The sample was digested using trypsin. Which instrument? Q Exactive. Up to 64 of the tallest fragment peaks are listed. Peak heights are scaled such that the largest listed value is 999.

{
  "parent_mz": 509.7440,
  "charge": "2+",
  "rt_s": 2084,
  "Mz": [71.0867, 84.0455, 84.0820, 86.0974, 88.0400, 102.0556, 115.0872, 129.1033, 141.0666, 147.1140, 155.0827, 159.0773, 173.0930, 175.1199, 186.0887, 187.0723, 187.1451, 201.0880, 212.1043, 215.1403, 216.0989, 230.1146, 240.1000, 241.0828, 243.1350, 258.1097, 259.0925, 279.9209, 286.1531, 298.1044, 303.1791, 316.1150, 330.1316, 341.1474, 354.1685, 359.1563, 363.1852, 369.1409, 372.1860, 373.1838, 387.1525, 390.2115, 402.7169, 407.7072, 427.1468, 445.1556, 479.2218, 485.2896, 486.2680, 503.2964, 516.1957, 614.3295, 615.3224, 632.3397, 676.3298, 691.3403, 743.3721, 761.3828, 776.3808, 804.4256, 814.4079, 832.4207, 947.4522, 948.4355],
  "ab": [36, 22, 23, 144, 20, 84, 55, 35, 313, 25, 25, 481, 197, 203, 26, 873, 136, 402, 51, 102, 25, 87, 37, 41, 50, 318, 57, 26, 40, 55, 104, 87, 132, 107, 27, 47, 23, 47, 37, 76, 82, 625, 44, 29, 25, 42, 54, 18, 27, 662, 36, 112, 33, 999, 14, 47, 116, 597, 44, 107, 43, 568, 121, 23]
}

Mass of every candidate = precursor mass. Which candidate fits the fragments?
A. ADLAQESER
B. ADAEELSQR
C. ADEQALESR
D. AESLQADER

(B)
Totals of matched b and y ions: 4 for A, 12 for B, 5 for C and 3 for D.

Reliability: confident, 99%
Ions assigned: y1 +R 175.12; y2 +Q 303.18; y3 +S 390.21; y4 +L 503.30; y5 +E 632.34; y6 +E 761.38; y7 +A 832.42; y8 +D 947.45; b2 +AD 187.07; b3 +A 258.11; b4 +E 387.15; b5 +E 516.20; y2-NH3 286.15; y3-NH3 373.18; y4-H2O 485.29; y4-NH3 486.27; y5-H2O 614.33; y6-H2O 743.37; y6-H2O 2+ 372.19; y7-H2O 814.41; y7-H2O 2+ 407.71; b3-H2O 240.10; b4-H2O 369.14; a2 159.08; a3 230.11; a4 359.16; int. AE-CO 173.09; int. AE 201.09; int. EL-CO 215.14; int. SQ 216.10; int. EE-H2O 241.08; int. EL 243.14; int. EE 259.09; int. DAE-H2O 298.10; int. DAE 316.12; int. AEE 330.13; int. DAEE 445.16; Imm-E-H2O 84.05; Imm-L/I 86.10; Imm-D 88.04; Imm-E 102.06